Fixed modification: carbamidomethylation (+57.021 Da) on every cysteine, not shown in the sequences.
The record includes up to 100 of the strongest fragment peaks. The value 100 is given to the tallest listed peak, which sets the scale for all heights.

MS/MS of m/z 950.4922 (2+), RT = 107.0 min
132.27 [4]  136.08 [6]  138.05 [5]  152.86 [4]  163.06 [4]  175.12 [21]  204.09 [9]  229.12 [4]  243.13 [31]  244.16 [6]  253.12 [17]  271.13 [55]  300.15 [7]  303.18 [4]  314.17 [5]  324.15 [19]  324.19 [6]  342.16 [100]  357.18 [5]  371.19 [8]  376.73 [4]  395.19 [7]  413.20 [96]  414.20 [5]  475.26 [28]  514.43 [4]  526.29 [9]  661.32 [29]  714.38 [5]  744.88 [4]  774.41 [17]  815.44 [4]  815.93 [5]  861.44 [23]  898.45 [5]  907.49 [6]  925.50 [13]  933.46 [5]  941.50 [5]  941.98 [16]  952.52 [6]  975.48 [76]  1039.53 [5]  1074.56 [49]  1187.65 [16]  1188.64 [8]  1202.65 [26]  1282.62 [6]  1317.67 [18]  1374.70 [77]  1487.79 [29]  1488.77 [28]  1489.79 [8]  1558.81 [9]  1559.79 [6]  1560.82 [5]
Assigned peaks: 175.12 is y1 +R | 303.18 is y2 +Q | 475.26 is y4 +TA | 661.32 is y6 +GE | 774.41 is y7 +L | 861.44 is y8 +S | 975.48 is y9 +N | 1074.56 is y10 +V | 1202.65 is y11 +K | 1317.67 is y12 +D | 1374.70 is y13 +G | 1487.79 is y14 +L | 1558.81 is y15 +A | 815.44 is y16^2+ +A | 271.13 is b2 +(+42.01)-DL | 342.16 is b3 +A | 413.20 is b4 +A | 526.29 is b5 +L | 925.50 is b9 | 1039.53 is b10 +N | 253.12 is b2-H2O | 324.15 is b3-H2O | 395.19 is b4-H2O | 907.49 is b9-H2O | 243.13 is a2 | 314.17 is a3 | 941.50 is p-H2O^2+ | 941.98 is p-NH3^2+ | 300.15 is LGE internal
First choice: (+42.01)-DLAALGDKVNSLGETAQR
ID confidence: 0.70
Neutral mass: 1898.970 Da

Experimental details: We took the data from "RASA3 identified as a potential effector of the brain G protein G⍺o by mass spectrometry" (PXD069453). Derived from Mus musculus. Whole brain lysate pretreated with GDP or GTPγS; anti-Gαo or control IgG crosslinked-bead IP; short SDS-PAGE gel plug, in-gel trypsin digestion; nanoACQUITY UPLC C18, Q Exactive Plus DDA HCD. Conditions of this sample: material: whole brain lysate immunoprecipitate; treatment: control IgG IP; extract: gel plug in-gel tryptic digest. The protease here was trypsin. Spectra were recorded on Q Exactive Plus using HCD fragmentation.